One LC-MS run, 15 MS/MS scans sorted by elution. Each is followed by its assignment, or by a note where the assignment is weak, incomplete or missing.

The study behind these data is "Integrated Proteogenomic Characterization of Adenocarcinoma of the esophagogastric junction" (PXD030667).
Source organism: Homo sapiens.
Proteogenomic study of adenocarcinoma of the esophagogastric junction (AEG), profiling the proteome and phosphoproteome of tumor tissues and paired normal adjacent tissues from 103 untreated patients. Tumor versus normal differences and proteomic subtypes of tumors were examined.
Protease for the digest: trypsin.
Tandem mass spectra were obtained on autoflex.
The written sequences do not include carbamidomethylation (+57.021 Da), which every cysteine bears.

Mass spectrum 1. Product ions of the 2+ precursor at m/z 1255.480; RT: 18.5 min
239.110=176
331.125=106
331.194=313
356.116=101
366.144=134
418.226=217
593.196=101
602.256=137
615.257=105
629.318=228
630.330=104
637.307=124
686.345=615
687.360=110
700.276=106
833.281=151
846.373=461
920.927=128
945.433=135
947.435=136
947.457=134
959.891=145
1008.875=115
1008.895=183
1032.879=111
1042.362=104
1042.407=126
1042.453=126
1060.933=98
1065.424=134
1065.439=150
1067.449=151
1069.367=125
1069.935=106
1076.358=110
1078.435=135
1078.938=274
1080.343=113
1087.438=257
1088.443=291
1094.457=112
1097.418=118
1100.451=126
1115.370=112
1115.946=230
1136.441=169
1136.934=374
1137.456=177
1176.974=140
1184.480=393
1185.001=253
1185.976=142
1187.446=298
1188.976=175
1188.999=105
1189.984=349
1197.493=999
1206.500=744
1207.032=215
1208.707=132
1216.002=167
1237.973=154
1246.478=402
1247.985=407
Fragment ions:
  331.194 y3
  418.226 y4
  629.318 y6
  686.345 y7
  846.373 y8
  945.433 y9
  1136.441 y21^2+
  239.110 b2
  833.281 b7
  1076.358 b9
  1087.438 y21-98^2+
  1115.370 b10-18
  1206.500 precursor-98^2+
  1246.478 precursor-18^2+
  1136.934 y21^2+ 13C
Interpretation: HTPNTS[Phospho]DNEGSDTEVCGPNSPSK
Posterior probability: 0.50
Next best: HTPNT[Phospho]SDNEGSDTEVCGPNSPSK, 0.35; HT[Phospho]PNTSDNEGSDTEVCGPNSPSK, 0.05
The fragments leave the site open.
Protein: PDZ domain-containing protein 8 (PDZD8, Q8NEN9)
Position in protein: 970-992

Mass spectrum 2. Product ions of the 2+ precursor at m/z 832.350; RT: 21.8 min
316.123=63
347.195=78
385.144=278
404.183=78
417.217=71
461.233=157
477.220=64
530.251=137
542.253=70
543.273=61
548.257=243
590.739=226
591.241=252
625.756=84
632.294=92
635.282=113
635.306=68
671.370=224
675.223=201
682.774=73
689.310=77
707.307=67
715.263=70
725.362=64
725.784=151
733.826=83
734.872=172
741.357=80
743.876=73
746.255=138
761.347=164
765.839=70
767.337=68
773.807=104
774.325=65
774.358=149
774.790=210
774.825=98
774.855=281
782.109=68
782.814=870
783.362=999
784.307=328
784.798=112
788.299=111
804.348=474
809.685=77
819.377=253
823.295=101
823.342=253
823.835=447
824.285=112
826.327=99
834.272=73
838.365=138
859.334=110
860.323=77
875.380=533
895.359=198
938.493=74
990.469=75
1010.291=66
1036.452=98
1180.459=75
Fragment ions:
  347.195 y3
  671.370 y6
  838.365 y7
  1036.452 y9
  461.233 b5
  826.327 b8
  938.493 y9-98
  632.294 y12-98^2+
  530.251 b6-98
  895.359 b9-98
  783.362 precursor-98^2+
  823.342 precursor-18^2+
  823.835 precursor-17^2+
Interpretation: KSSTGS[Phospho]PTS[Phospho]PLNAEK
Posterior probability: 0.45
Next best: KS[Phospho]STGSPTS[Phospho]PLNAEK, 0.15; KSS[Phospho]TGSPTS[Phospho]PLNAEK, 0.15; KSST[Phospho]GSPTS[Phospho]PLNAEK, 0.10; none of these, 0.15
The fragments leave the site open.
Protein: Myosin light chain kinase, smooth muscle (MYLK, Q15746)
Position in protein: 1771-1785

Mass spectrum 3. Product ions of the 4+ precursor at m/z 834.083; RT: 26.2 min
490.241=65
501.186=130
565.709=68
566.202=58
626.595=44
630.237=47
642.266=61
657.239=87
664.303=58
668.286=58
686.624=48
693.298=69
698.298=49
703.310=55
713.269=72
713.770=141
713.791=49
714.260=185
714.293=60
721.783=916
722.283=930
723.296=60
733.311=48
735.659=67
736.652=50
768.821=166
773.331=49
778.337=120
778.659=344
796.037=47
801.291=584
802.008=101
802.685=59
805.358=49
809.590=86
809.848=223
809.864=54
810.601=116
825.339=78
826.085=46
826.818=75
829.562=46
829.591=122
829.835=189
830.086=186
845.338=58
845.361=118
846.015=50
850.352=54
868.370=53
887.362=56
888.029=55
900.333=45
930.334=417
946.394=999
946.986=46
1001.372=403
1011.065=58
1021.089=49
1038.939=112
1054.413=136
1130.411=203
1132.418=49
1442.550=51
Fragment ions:
  490.241 y3
  657.239 y4
  714.260 y5
  801.291 y6
  930.334 y7
  1001.372 y8
  501.186 y8^2+
  1130.411 y9
  565.709 y9^2+
  1442.550 y12
  721.783 y12^2+
  733.311 b13^2+
  768.821 b14^2+
  946.394 b17^2+
  778.337 b21^3+
  802.008 b22^3+
  703.310 y6-98
  713.269 y12-17^2+
  850.352 y15-98^2+
  809.590 precursor-98^4+
  829.591 precursor-18^4+
  829.835 precursor-17^4+
  668.286 internal PEPSQE
  722.283 y12^2+ 13C
  809.848 precursor-98^4+ 13C
  830.086 precursor-17^4+ 13C
Interpretation: RCPAPGDTQHSEEAEPEPSQEAESGS[Phospho]WER
Posterior probability: 0.90
Modified residues: phosphorylation on S26
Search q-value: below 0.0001
Protein: Mucin-5AC (MUC5AC, P98088)
Position in protein: 5618-5646

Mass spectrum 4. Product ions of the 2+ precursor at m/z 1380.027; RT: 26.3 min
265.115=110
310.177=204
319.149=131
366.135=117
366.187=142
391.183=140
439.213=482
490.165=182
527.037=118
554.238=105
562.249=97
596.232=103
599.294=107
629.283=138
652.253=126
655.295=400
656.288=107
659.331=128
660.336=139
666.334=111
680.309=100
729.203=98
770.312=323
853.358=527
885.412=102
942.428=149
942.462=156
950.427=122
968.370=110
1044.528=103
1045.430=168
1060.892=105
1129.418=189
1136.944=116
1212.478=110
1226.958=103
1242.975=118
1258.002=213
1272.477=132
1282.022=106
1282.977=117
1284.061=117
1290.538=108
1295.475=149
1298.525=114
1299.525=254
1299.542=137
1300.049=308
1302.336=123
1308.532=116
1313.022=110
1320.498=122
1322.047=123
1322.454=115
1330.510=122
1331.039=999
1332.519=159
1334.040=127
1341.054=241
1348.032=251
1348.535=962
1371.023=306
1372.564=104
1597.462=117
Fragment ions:
  310.177 y2
  439.213 y3
  554.238 y4
  655.295 y5
  770.312 y6
  659.331 b7
  885.412 b9
  942.462 b10
  853.358 y7-98
  968.370 y8-98
  1136.944 y20-98^2+
  1212.478 y21-18^2+
  1258.002 b23-98^2+
  1331.039 precursor-98^2+
  1348.032 precursor-64^2+
  1371.023 precursor-18^2+
Interpretation: GLM[Oxidation]AGGRPEGQYSEDEDT[Phospho]DTDEYK
Posterior probability: 0.65
Next best: GLM[Oxidation]AGGRPEGQYS[Phospho]EDEDTDTDEYK, 0.30
The fragments leave the site open.
Protein: Chaperone Ric-8A (RIC8A, Q9NPQ8)
Position in protein: 424-447

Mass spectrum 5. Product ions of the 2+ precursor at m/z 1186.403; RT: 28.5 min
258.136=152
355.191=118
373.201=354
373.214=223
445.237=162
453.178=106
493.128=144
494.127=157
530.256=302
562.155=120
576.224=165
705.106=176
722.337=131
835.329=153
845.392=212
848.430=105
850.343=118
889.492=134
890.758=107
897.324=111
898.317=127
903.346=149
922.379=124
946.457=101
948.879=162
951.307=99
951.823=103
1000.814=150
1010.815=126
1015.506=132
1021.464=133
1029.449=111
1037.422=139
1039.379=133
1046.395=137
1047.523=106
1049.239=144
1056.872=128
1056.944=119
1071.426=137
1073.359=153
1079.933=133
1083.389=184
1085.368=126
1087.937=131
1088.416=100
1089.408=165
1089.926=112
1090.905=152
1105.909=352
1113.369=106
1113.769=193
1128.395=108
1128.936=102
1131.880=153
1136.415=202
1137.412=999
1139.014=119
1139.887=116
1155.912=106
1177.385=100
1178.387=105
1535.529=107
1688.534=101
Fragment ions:
  373.214 y3
  722.337 y6
  1021.464 y9
  493.128 b4
  1113.369 b18^2+
  355.191 y3-18
  946.457 y8-18
  948.879 y16-98^2+
  1046.395 y17-18^2+
  562.155 b5-18
  951.307 b16-98^2+
  1137.412 precursor-98^2+
  1177.385 precursor-18^2+
Interpretation: M[Oxidation]DDDSYS[Phospho]HHS[Phospho]GLEYADPEK
Posterior probability: 0.30
Next best: M[Oxidation]DDDS[Phospho]YSHHS[Phospho]GLEYADPEK, 0.25; M[Oxidation]DDDSY[Phospho]SHHS[Phospho]GLEYADPEK, 0.10; M[Oxidation]DDDS[Phospho]YS[Phospho]HHSGLEYADPEK, 0.10; none of these, 0.25
The fragments leave the site open.

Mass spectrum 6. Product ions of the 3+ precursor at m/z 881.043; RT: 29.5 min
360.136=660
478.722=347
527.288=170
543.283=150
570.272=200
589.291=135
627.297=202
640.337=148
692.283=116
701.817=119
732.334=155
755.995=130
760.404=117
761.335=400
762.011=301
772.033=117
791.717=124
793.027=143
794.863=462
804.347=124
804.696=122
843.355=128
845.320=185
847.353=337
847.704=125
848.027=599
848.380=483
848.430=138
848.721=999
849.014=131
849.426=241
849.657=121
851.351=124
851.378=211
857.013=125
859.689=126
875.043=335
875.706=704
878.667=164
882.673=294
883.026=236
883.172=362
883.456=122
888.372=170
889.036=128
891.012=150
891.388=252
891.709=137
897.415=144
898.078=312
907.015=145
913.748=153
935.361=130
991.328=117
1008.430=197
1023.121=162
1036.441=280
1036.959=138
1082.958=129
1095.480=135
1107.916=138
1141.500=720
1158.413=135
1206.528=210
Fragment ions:
  478.722 y9^2+
  847.353 y16^2+
  1036.441 y20^2+
  1141.500 y22^2+
  761.335 y22^3+
  804.347 y23^3+
  360.136 b3
  570.272 b5
  627.297 b6
  843.355 b16^2+
  848.380 precursor-98^3+
  875.043 precursor-18^3+
  848.721 precursor-98^3+ 13C
Interpretation: TEEPLGSPHPSGTVES[Phospho]PGEGPQDTR
Posterior probability: 0.45
Next best: TEEPLGSPHPSGT[Phospho]VESPGEGPQDTR, 0.10; none of these, 0.45
The fragments leave the site open.

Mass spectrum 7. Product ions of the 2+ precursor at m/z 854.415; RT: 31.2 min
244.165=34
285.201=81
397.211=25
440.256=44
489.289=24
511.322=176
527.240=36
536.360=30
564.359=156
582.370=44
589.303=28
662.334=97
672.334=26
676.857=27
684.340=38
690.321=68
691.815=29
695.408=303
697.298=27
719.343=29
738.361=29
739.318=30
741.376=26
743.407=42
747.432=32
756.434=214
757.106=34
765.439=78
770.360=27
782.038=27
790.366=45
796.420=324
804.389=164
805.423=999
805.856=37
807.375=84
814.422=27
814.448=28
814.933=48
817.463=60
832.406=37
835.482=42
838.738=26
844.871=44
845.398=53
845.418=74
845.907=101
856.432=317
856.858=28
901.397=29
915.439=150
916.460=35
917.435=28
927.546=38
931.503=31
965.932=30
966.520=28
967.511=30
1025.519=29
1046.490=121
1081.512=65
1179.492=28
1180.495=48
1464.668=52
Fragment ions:
  244.165 y2
  511.322 y5
  695.408 y7
  1046.490 y10
  790.366 y14^2+
  285.201 b2
  662.334 b5
  1464.668 b13
  564.359 b5-98
  741.376 b6-18
  915.439 b8-98
  1179.492 b10-18
  805.423 precursor-98^2+
  845.907 precursor-17^2+
Interpretation: KRPS[Phospho]LPSS[Phospho]PSPGLPK
Posterior probability: 0.75
Next best: KRPS[Phospho]LPS[Phospho]SPSPGLPK, 0.10; none of these, 0.15
The fragments leave the site open.
Protein: Transforming growth factor beta-1-induced transcript 1 protein (TGFB1I1, O43294)
Position in protein: 134-148

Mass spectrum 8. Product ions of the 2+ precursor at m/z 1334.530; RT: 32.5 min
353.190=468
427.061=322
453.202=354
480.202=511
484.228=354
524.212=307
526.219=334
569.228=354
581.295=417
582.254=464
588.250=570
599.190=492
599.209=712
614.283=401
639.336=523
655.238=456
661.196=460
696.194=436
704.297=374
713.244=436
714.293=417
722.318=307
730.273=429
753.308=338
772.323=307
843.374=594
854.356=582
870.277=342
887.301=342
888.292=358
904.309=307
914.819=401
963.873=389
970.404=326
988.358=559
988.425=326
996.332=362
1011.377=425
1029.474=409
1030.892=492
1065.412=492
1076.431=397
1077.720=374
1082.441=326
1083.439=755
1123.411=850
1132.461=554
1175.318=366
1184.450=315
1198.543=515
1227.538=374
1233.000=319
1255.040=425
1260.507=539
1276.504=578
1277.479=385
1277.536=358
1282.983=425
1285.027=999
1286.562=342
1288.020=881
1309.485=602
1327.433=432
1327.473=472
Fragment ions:
  988.358 y8
  854.356 b7
  1082.441 b9
  870.277 y7-17
  1327.473 y11-18
  963.873 y16-17^2+
  1065.412 b9-17
Interpretation: [Gln->pyro-Glu]-QLQEDQENNLQDNQTSNSS[Phospho]PCR
Posterior probability: 0.75
Next best: [Gln->pyro-Glu]-QLQEDQENNLQDNQTSNS[Phospho]SPCR, 0.10
The fragments leave the site open.
Protein: PHD finger protein 3 (PHF3, Q92576)
Position in protein: 1596-1617

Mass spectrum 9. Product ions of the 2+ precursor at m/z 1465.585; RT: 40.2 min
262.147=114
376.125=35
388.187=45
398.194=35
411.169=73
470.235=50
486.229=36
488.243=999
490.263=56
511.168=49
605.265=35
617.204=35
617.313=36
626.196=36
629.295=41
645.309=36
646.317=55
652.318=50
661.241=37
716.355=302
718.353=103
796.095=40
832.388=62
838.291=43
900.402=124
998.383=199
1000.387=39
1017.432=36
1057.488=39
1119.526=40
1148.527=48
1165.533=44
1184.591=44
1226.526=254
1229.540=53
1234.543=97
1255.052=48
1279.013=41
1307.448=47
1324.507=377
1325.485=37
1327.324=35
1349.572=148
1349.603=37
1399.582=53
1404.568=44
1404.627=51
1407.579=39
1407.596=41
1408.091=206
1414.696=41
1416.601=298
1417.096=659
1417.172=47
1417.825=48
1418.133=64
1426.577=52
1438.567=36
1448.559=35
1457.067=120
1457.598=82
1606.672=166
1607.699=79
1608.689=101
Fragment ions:
  262.147 y2
  488.243 y4
  716.355 y6
  998.383 y8
  1324.507 y11
  376.125 b3
  645.309 b5
  1119.526 b9
  1234.543 b10
  1349.572 b11
  1606.672 b14
  470.235 y4-18
  900.402 y8-98
  1226.526 y11-98
  617.313 a5
  1416.601 precursor-98^2+
  1457.067 precursor-17^2+
  1417.096 precursor-98^2+ 13C
Interpretation: QSCLRPFTEDDAADPNDS[Phospho]DIDPESR
Posterior probability: 0.90
Modified residues: phosphorylation on S18
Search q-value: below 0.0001
Protein: Phospholipid-transporting ATPase ABCA1 (ABCA1, O95477)
Position in protein: 1279-1303

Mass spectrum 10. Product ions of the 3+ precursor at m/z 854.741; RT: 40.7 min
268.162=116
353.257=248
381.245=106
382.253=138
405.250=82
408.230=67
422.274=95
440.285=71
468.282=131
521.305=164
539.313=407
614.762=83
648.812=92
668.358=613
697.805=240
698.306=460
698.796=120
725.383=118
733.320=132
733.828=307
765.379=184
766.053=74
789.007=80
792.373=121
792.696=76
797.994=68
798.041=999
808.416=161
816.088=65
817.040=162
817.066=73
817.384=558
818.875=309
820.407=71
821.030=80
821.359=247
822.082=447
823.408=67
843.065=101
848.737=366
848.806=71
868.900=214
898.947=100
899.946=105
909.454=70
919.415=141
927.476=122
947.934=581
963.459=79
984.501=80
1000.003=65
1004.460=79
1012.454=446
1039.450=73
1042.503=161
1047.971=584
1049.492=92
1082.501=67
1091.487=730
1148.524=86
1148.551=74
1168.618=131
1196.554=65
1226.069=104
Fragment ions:
  697.805 y12^2+
  733.320 y13^2+
  868.900 y16^2+
  919.415 y17^2+
  947.934 y18^2+
  1012.454 y19^2+
  1047.971 y20^2+
  1091.487 y21^2+
  1196.554 y23^2+
  798.041 y23^3+
  268.162 b3
  381.245 b4
  468.282 b5
  539.313 b6
  668.358 b7
  725.383 b8
  927.476 b10
  984.501 b11
  1168.618 b13
  648.812 y12-98^2+
  898.947 y18-98^2+
  963.459 y19-98^2+
  1039.450 y20-17^2+
  1042.503 y21-98^2+
  521.305 b6-18
  808.416 b9-18
  909.454 b10-18
  440.285 a5
  822.082 precursor-98^3+
  848.737 precursor-18^3+
Interpretation: LGPLSAEGTTGLAPAGQTSEES[Phospho]RPR
Posterior probability: 0.45
Next best: LGPLSAEGTTGLAPAGQTS[Phospho]EESRPR, 0.40; LGPLSAEGTTGLAPAGQT[Phospho]SEESRPR, 0.15
The fragments leave the site open.

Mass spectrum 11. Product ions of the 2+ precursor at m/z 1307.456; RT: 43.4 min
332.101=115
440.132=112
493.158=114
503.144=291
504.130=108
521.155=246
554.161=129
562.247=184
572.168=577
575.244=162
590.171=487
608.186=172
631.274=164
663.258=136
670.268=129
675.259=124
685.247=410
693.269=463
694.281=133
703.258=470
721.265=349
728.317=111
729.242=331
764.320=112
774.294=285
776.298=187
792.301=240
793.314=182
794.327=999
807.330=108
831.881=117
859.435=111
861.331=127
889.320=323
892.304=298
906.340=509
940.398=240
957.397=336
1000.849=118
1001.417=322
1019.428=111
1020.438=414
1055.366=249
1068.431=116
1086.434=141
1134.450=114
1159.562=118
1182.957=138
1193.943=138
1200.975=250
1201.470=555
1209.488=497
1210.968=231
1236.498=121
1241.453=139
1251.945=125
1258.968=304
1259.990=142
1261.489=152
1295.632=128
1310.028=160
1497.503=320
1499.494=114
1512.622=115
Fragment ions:
  562.247 y4
  729.242 y5
  892.304 y6
  1055.366 y7
  521.155 b4
  608.186 b5
  721.265 b6
  792.301 b7
  906.340 b8
  1019.428 b9
  631.274 y5-98
  794.327 y6-98
  957.397 y7-98
  1086.434 y8-98
  1201.470 y9-98
  1497.503 y11-98
  1193.943 y19-98^2+
  503.144 b4-18
  590.171 b5-18
  703.258 b6-18
  774.294 b7-18
  889.320 b8-17
  1001.417 b9-18
  493.158 a4
  693.269 a6
Interpretation: EM[Oxidation]DESLANLS[Phospho]EDEYYS[Phospho]EEER
Posterior probability: 0.99
Modified residues: oxidation on M2, phosphorylation on S10 and phosphorylation on S16
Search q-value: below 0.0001
Protein: Lysine-specific histone demethylase 1A (KDM1A, O60341)
Position in protein: 122-141

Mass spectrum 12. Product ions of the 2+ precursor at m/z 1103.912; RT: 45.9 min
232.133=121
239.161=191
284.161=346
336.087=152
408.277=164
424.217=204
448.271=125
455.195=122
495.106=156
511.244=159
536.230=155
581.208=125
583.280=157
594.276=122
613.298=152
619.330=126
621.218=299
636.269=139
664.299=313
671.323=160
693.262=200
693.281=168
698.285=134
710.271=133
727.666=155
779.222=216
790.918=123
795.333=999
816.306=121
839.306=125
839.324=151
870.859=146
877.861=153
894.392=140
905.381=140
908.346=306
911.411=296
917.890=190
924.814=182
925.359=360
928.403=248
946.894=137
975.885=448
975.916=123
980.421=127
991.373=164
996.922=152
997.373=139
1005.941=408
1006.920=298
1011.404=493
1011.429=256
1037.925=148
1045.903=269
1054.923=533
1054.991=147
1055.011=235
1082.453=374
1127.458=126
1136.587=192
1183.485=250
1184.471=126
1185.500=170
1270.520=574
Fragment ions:
  536.230 y4
  664.299 y5
  795.333 y6
  1011.404 y8
  1082.453 y9
  1183.485 y10
  1270.520 y11
  925.359 y16-98^2+
  975.885 y17-98^2+
  710.271 b7-98
  839.324 b8-98
  232.133 a3
  1054.923 precursor-98^2+
Interpretation: SATLS[Phospho]S[Phospho]TESTASEMQEEMK
Posterior probability: 0.60
Next best: SATLS[Phospho]ST[Phospho]ESTASEMQEEMK, 0.10; S[Phospho]ATLS[Phospho]STESTASEMQEEMK, 0.10; S[Phospho]ATLSS[Phospho]TESTASEMQEEMK, 0.05; none of these, 0.15
The fragments leave the site open.
Protein: A-kinase anchor protein 12 (AKAP12, Q02952)
Position in protein: 640-658

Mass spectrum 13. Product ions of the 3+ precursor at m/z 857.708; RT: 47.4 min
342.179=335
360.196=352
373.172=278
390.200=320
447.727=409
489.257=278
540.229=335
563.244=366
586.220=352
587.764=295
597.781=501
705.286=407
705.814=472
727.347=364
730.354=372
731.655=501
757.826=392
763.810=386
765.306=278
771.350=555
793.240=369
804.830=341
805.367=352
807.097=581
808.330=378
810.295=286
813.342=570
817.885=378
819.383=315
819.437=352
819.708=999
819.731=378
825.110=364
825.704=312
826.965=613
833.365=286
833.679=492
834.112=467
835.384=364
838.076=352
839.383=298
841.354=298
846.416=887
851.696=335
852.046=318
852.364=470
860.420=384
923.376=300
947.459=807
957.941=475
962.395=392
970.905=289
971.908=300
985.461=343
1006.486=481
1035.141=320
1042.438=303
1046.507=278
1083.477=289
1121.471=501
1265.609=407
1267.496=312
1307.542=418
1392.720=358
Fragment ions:
  390.200 y3
  846.416 y7
  947.459 y8
  1042.438 y19^2+
  360.196 b3
  1121.471 b10
  1307.542 b12
  373.172 y3-17
  342.179 b3-18
  852.046 precursor-17^3+
Interpretation: M[Oxidation]VIQGPSS[Phospho]PQGEAM[Oxidation]VTDVLEDQK
Posterior probability: 0.70
Next best: M[Oxidation]VIQGPS[Phospho]SPQGEAM[Oxidation]VTDVLEDQK, 0.20
The fragments leave the site open.
Protein: TP53-binding protein 1 (TP53BP1, Q12888)
Position in protein: 1107-1129

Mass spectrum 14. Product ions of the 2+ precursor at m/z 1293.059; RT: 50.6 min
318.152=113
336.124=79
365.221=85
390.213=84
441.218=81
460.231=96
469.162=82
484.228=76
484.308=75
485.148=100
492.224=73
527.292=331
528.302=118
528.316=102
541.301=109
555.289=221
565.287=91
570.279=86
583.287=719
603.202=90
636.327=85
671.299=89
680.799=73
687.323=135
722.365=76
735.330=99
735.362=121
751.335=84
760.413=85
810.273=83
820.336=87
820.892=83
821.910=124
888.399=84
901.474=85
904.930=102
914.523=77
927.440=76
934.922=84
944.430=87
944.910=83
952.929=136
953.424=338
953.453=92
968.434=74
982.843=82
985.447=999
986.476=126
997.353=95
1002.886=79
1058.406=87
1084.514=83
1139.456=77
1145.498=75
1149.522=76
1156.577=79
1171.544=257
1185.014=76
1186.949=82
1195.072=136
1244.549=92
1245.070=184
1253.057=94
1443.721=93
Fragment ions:
  527.292 y5
  687.323 y6
  888.399 y8
  985.447 y9
  1084.514 y10
  1171.544 y11
  820.892 y16^2+
  952.929 y18^2+
  318.152 b3
  485.148 b4
  968.434 y9-17
  944.430 y18-17^2+
  484.228 b5-98
  583.287 b6-98
Interpretation: SMVS[Phospho]PVPS[Phospho]PTGTISVPNSCPASPR
Posterior probability: 0.65
Next best: S[Phospho]MVSPVPS[Phospho]PTGTISVPNSCPASPR, 0.10; SMVS[Phospho]PVPSPTGT[Phospho]ISVPNSCPASPR, 0.05; none of these, 0.20
The fragments leave the site open.
Protein: Forkhead box protein K1 (FOXK1, P85037)
Position in protein: 236-259

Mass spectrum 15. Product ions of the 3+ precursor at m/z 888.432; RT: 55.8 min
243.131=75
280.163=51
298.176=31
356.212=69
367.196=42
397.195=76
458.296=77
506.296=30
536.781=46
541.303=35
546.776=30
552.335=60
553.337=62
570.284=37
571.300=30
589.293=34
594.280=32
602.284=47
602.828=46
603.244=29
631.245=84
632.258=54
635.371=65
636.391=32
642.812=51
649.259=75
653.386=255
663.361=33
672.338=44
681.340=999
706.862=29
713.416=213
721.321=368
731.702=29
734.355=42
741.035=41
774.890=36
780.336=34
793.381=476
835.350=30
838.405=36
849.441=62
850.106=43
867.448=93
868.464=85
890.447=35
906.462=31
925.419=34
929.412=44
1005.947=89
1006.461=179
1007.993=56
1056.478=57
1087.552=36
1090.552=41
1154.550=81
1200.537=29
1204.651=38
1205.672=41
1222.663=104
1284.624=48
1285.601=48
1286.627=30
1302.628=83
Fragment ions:
  458.296 y4
  793.381 y7
  397.195 y7^2+
  906.462 y8
  1090.552 y10
  589.293 y11^2+
  681.340 y13^2+
  838.405 y16^2+
  1005.947 y19^2+
  1056.478 y20^2+
  1154.550 y22^2+
  243.131 b2
  356.212 b3
  552.335 b5
  653.386 b6
  1302.628 b12
  536.781 y10-18^2+
  672.338 y13-18^2+
  635.371 b6-18
  1204.651 b12-98
  1284.624 b12-18
  1285.601 b12-17
  280.163 internal PVT-18
  298.176 internal PVT
Interpretation: IEIPVTPT[Phospho]GQSVPSSPSIPGT[Phospho]PTLK
Posterior probability: 0.35
Next best: IEIPVTPTGQS[Phospho]VPSSPSIPGT[Phospho]PTLK, 0.25; IEIPVTPTGQSVPS[Phospho]SPSIPGT[Phospho]PTLK, 0.15; IEIPVTPTGQSVPSS[Phospho]PSIPGT[Phospho]PTLK, 0.10; none of these, 0.15
The fragments leave the site open.